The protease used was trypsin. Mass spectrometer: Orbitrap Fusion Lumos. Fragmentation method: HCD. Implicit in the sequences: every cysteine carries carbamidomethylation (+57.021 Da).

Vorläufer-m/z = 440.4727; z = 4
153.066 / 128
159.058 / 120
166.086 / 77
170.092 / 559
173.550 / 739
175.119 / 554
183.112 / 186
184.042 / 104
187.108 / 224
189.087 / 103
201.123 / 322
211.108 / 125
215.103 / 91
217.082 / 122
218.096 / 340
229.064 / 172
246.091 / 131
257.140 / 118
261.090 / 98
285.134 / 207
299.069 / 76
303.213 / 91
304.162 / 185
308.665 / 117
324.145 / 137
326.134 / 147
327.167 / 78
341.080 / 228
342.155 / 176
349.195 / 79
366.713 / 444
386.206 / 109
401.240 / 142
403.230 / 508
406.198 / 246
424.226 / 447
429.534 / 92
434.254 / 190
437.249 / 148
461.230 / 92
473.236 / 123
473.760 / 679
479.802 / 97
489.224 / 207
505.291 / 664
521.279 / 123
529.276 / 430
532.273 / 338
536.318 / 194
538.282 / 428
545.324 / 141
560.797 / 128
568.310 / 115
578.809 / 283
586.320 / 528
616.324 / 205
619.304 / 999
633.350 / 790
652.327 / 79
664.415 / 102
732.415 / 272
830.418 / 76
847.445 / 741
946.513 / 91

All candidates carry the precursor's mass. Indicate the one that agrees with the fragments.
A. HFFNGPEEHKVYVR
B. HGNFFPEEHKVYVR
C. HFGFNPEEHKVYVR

Chosen: C (HFGFNPEEHKVYVR).

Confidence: near certain
Interpreted peaks:
ion	m/z
y1	175.119
y10^3	424.226
y9^2	578.809
b2	285.134
b4	489.224
y4	536.318
b3	342.155
y3	437.249
y6^2	401.240
b3-H2O	324.145
y8-H2O^2	521.279
a2	257.140
y9^3	386.206
y5	664.415
a4	461.230
Apparently also in the isolation window: NMEVDVQAMKR, 3+, precursor 440.88. Ions: b2 246.091, y2 303.213, y3 434.254, y4 505.291, y5 633.350, y6 732.415, y7 847.445, y8 946.513